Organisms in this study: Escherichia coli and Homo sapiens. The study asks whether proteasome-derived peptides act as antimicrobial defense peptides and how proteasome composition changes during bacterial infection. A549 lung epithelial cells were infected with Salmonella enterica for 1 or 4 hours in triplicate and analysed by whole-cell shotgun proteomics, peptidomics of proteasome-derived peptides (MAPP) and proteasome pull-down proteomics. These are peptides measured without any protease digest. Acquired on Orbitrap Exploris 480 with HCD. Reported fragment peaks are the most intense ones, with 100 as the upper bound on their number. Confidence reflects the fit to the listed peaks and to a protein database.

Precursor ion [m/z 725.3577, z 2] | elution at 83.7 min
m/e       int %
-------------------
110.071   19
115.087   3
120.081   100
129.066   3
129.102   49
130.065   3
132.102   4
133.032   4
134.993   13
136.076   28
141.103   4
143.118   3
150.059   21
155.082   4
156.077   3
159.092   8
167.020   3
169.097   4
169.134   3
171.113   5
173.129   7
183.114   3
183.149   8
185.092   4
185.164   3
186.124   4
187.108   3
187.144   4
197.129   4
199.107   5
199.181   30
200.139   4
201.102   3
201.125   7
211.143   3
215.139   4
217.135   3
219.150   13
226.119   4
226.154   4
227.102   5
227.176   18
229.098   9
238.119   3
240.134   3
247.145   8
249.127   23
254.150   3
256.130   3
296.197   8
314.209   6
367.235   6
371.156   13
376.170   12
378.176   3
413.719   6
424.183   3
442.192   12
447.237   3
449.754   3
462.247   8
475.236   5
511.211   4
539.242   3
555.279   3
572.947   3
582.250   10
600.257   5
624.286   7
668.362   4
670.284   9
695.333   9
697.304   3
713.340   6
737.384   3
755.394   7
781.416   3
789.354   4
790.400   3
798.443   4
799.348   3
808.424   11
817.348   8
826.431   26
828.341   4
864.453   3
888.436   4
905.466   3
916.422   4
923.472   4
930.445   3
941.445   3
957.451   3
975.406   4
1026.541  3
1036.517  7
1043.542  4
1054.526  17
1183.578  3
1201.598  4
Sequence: IISAPSADAPMFVM
Probability correct: 0.99
Could also be: none found
Mods: none; Theoretical neutral mass: 1448.7044 Da; Precursor error: -2.4 ppm; Share of listed intensity explained: 53%; Measured neutral mass: 1448.701 Da; Residues whose order the peaks leave open: A4-D8, P10-M11
Fragment assignments: 120.08: imm. F, 141.10: AP-CO internal, 150.06: y1, 169.10: AP internal, 173.13: IS-CO internal, 183.11: IS-H2O internal, 185.09: PS internal, 199.18: a2, 201.13: IS internal, 219.15: FV-CO internal, 227.18: b2, 238.12: SAP-H2O internal, 247.15: FV internal, 249.13: y2, 256.13: SAP internal, 296.20: b3-H2O, 314.21: b3, 367.24: b4-H2O, 371.16: PSAD internal, 376.17: PMF internal, 442.19: PSADA internal, 475.24: PMFV internal, 624.29: y5, 695.33: y6, 737.38: b8-H2O, 755.39: b8, 808.42: b9-H2O, 826.43: b9, 905.47: b10-H2O, 1036.52: b11-H2O, 1054.53: b11, 1183.58: b12-H2O, 1201.60: b12